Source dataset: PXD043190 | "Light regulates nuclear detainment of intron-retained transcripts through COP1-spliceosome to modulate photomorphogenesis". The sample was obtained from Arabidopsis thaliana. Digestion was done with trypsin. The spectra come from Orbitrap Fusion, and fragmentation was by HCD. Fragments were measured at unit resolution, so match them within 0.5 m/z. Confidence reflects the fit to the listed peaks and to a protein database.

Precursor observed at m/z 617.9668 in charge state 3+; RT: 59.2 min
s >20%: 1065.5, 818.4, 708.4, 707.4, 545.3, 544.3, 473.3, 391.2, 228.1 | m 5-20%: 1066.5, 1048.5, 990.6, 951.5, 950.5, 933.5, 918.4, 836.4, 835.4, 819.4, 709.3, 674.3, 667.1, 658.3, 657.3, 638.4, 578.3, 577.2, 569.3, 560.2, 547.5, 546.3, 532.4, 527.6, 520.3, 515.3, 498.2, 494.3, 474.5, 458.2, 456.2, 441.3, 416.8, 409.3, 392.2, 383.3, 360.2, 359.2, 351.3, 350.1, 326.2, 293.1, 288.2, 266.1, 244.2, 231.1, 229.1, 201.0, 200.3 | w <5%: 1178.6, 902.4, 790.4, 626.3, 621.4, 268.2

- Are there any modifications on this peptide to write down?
  Nope.

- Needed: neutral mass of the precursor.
  Neutral mass = 3 × (m/z − 1.00728) = 1850.879 Da.

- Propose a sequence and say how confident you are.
  NLYEGPLDDQYANAIR
Chance of being right: 99%

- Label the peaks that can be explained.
  b2 = 228.1 | y2 = 288.2 | y3 = 359.2 | b3 = 391.2 | b3 iso1 = 392.2 | y4-NH3 = 456.2 | y4 = 473.3 | b4 = 520.3 | y5 = 544.3 | y5 iso1 = 545.3 | b5-NH3 = 560.2 | b5 = 577.2 | b5 iso1 = 578.3 | y11^2 = 638.4 | b6-NH3 = 657.3 | y12^2 = 667.1 | b6 = 674.3 | y6 = 707.4 | y6 iso1 = 708.4 | y7-NH3 = 818.4 | y7-NH3 iso1 = 819.4 | y7 = 835.4 | y7 iso1 = 836.4 | b8 = 902.4 | y8-NH3 = 933.5 | y8 = 950.5 | y8 iso1 = 951.5 | y9-NH3 = 1048.5 | y9 = 1065.5 | y9 iso1 = 1066.5 | y10 = 1178.6

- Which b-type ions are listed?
  b2, b3, b4, b5, b6 and b8.

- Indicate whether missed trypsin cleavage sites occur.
  It has none.

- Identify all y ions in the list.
  y2, y3, y4, y5, y6, y7, y8, y9, y10, y11 and y12.

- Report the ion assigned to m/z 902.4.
  That's b8 at m/z 902.4, in other words the first 8 residues (NLYEGPLD), charge 1+.